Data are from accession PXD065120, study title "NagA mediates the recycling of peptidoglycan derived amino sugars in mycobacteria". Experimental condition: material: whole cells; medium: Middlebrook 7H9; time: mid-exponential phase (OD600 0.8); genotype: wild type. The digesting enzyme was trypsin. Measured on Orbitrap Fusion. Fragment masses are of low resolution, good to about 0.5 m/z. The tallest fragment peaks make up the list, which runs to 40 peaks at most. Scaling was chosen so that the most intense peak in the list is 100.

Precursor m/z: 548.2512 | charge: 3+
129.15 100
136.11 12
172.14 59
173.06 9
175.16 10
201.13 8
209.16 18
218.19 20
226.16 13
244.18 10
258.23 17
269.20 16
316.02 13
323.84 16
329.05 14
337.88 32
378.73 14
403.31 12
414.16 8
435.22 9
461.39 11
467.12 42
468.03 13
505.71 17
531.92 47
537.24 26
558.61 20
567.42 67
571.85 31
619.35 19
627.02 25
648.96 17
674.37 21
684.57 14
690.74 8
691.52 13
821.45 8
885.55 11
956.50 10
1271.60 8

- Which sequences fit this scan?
  HRQDHMQEAYAEK, 99%

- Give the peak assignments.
  537.24 b4, 674.37 b5, 337.88 b5++, 403.31 b6++, 467.12 b7++, 531.92 b8++, 567.42 b9++, 378.73 b9+++, 648.96 b10++, 684.57 b11++, 129.15 y1-H2O, 258.23 y2-H2O, 269.20 b4++ or b6+++, 136.11 imm Y

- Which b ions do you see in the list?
  b4, b5, b6, b7, b8, b9, b10 and b11.

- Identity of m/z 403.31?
  Assignment for m/z 403.31: b6++, i.e. the first 6 residues (HRQDHM), charge 2+.